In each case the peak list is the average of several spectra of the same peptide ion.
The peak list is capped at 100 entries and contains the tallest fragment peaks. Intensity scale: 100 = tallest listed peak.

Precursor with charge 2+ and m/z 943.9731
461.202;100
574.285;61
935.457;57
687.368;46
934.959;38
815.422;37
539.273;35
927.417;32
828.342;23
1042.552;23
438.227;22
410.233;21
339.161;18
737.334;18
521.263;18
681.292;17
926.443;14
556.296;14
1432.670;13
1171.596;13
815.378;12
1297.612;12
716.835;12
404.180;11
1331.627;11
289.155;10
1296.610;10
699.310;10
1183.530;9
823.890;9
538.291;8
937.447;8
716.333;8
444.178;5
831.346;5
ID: QINVTC(cam)EVQQLLGN(deam)NR
Estimated confidence: 70%
Next best: QINVTC(cam)EVQQLLGNN(deam)R - 25%
The doubt is over which residue is modified.
From protein: ATP synthase subunit beta, chloroplastic (atpB, P00827) | Taxon: Zea mays
Interpreted peaks (best match):
- y_2, 289.155
- y_3, 404.180
- y_4, 461.202
- y_5, 574.285
- y_6, 687.368
- y_7, 815.422
- y_9, 1042.552
- y_10, 1171.596
- y_11, 1331.627
- y_12, 1432.670
- y_12++, 716.835
- b_5, 556.296
- b_6, 716.333
- y_4-NH3, 444.178
- b_3-NH3, 339.161
- b_4-NH3, 438.227
- b_5-H2O, 538.291
- b_5-NH3, 539.273
- b_6-NH3, 699.310
- b_7-NH3, 828.342
- b_8-H2O, 926.443
- b_8-NH3, 927.417
- b_10-NH3, 1183.530
- b_11-NH3, 1296.610
- prec-H2O++, 934.959
- prec-NH3++, 935.457
- b_11-NH3 iso1, 1297.612

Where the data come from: Sample source (organism): Zea mays. The experiment used CID for fragmentation.